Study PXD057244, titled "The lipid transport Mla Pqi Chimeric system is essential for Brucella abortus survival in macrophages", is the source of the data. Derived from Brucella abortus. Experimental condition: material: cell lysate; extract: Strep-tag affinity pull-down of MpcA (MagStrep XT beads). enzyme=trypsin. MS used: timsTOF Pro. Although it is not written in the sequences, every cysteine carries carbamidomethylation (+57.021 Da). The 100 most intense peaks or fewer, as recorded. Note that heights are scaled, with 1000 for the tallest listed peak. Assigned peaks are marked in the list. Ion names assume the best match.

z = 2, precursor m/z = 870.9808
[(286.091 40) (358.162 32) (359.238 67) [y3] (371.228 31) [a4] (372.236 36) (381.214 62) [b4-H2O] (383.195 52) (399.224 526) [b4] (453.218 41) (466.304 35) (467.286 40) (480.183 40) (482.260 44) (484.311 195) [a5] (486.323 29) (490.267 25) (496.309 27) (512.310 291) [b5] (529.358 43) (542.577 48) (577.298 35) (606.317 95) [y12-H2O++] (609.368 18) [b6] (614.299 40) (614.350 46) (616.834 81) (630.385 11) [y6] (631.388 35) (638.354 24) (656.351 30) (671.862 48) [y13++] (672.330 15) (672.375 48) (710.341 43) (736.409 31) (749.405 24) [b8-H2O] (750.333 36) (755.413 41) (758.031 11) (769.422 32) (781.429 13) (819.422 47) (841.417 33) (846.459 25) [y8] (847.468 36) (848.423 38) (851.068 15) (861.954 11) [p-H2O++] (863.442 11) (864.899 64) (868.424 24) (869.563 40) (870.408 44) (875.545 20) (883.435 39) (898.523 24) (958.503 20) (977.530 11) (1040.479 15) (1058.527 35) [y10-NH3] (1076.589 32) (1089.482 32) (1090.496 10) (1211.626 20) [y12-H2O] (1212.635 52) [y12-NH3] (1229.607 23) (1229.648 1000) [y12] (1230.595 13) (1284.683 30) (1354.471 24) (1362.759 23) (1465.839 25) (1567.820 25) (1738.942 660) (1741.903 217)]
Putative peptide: LIGDIPGTQTDTAVALR
ID confidence: 90%
Intensity explained: 48%; Bonds covered: 6 of 16; From protein: Amino acid ABC transporter, periplasmic amino acid-binding protein (BruAb2_0595, Q578C6); Protein positions: 201-217; Organism: Brucella abortus; Measured neutral mass: 1739.947 Da; Stretches of unproven order: L1-D4, G7-Q9, T10-D11, T12-V14, A15-R17